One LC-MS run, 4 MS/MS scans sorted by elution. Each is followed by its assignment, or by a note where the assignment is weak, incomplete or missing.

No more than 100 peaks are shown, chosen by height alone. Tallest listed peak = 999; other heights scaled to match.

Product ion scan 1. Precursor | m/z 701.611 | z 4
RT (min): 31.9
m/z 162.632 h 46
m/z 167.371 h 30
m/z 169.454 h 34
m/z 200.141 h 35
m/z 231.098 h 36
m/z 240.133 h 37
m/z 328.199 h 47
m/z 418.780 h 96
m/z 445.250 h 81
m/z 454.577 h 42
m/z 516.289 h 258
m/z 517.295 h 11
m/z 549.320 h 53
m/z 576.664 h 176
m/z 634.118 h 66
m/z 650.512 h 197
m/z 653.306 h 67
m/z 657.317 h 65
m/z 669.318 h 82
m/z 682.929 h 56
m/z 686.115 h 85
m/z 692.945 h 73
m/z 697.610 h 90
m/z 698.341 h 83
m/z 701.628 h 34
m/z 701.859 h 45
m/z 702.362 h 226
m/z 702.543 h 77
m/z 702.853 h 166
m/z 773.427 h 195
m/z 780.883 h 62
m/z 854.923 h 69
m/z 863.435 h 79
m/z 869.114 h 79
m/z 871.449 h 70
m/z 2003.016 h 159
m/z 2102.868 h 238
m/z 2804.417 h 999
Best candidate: no confident match

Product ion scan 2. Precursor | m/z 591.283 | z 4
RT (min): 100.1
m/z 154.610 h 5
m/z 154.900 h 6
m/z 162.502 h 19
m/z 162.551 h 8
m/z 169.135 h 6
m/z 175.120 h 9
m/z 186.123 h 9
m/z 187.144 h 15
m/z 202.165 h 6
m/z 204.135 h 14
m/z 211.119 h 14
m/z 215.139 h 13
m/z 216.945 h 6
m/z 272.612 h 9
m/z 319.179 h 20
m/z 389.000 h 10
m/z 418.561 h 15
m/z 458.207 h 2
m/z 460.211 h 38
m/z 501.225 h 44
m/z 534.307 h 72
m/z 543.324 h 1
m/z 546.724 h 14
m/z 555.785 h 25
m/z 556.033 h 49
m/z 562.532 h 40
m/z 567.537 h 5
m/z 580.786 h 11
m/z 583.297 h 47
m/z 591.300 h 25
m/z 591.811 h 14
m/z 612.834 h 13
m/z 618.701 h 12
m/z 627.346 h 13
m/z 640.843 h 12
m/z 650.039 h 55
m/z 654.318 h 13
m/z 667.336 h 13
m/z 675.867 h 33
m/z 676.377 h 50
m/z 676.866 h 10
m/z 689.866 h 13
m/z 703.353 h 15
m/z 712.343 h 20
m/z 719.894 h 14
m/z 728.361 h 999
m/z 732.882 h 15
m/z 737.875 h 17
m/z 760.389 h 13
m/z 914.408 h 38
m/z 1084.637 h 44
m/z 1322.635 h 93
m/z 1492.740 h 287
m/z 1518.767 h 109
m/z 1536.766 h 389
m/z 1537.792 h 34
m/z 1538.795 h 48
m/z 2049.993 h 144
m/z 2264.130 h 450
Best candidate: no peptide assigned

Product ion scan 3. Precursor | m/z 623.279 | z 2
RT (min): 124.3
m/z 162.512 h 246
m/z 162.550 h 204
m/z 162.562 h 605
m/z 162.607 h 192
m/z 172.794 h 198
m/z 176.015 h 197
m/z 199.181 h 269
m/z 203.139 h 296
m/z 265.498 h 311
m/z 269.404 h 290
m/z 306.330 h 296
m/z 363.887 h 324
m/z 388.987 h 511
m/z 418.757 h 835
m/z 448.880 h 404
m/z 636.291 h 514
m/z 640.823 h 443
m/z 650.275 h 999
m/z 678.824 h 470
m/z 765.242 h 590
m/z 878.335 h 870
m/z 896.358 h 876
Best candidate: AGRSEDS[Phospho]LFAL (unlikely); AGRS[Phospho]EDSLFAL (unlikely)
Same sequence; the site is what is uncertain.
Marked peaks, taking the likeliest candidate:
m/z 203.139: y2
m/z 896.358: b8
m/z 765.242: b7-H2O
m/z 878.335: b8-H2O

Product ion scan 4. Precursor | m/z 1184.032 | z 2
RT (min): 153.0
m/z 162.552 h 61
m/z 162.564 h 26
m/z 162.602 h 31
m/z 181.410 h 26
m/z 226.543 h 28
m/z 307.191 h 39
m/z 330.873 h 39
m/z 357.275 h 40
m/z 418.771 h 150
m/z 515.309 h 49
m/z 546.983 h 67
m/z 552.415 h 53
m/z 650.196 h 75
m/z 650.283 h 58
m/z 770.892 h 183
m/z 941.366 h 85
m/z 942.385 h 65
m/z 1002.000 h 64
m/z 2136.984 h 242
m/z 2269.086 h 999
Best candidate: unidentified

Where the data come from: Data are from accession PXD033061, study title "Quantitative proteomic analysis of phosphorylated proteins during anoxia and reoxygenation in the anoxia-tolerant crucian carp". The sample was taken from Carassius carassius. Experimental condition: material: brain; extract: phosphopeptides (TiO2 enrichment). The protease used was trypsin. Measurements were performed with Q Exactive as the instrument.